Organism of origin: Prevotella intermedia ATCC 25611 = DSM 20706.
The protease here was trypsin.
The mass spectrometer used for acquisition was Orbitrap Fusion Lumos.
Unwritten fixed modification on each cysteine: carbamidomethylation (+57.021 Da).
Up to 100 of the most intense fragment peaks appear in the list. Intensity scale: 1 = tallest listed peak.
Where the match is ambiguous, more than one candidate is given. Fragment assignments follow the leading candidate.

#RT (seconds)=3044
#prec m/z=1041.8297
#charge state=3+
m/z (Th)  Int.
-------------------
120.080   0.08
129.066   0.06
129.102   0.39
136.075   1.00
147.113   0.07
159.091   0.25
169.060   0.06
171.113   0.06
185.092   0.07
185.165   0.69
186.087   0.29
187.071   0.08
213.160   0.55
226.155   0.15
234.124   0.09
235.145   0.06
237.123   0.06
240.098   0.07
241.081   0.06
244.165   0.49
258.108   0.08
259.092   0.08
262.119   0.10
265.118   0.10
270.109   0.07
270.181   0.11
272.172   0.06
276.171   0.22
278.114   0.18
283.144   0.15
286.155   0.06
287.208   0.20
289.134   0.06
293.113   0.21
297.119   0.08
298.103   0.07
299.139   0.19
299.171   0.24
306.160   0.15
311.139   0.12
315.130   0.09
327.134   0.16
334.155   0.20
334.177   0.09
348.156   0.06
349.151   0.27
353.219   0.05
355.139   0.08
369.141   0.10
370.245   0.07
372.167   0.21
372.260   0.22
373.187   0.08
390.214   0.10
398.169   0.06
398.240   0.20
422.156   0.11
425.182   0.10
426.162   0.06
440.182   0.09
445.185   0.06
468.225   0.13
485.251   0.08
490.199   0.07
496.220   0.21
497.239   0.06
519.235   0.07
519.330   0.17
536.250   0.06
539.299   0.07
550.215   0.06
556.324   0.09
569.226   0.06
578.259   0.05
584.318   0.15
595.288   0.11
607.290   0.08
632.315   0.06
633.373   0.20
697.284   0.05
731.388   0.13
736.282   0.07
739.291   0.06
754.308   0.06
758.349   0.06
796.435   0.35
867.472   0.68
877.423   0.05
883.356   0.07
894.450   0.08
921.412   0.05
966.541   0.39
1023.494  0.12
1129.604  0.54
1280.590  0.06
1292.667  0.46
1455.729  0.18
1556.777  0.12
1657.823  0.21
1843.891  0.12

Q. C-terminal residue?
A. Lysine [K].

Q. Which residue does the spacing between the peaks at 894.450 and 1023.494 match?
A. A residue mass of 129.043, that of glutamate (E), matches the observed gap of 129.044.

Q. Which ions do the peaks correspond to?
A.
- 120.080: Imm-F
- 129.102: y1-H2O
- 136.075: Imm-Y
- 147.113: y1
- 159.091: Imm-W
- 169.060: GE-H2O internal
- 171.113: LG internal
- 185.165: a2
- 186.087: GQ internal
- 187.071: GE internal
- 213.160: b2
- 226.155: y2-H2O
- 234.124: NF-CO internal
- 237.123: TY-CO internal
- 240.098: EQ-H2O internal
- 241.081: EE-H2O internal
- 244.165: y2
- 258.108: EQ internal
- 259.092: EE internal
- 262.119: NF internal
- 265.118: TY internal
- 270.181: b3
- 276.171: FK internal
- 278.114: YN internal
- 283.144: FY-CO internal
- 293.113: YE internal
- 297.119: EQG-H2O internal
- 299.139: YY-CO internal
- 299.171: LGQ internal
- 306.160: WF-CO internal
- 311.139: FY internal
- 315.130: EQG internal
- 327.134: YY internal
- 334.155: WF internal
- 334.177: YVA internal
- 349.151: AYN internal
- 370.245: a4
- 372.167: GQW internal
- 372.260: y3
- 390.214: NFK internal
- 398.240: b4
- 422.156: YEE internal
- 425.182: YNF internal
- 440.182: FYE internal
- 485.251: LGQW internal
- 490.199: YYY internal
- 496.220: AYNF internal
- 497.239: YYVA internal
- 519.235: GQWF internal
- 519.330: y4
- 550.215: YEEQ internal
- 556.324: a5
- 569.226: FYEE internal
- 584.318: b5
- 633.373: y5
- 731.388: b6
- 796.435: y6
- 867.472: y7
- 877.423: b7-NH3
- 894.450: b7
- 966.541: y8
- 1023.494: b8
- 1129.604: y9
- 1280.590: b10
- 1292.667: y10
- 1455.729: y11
- 1556.777: y12
- 1657.823: y13
- 1843.891: y15

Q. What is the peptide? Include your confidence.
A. VLGQWFYEEQGETTYYYVAYNFKPK
P(correct): 99%

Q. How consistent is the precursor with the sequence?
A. The computed m/z is 1041.8307; the error is therefore -0.9 ppm.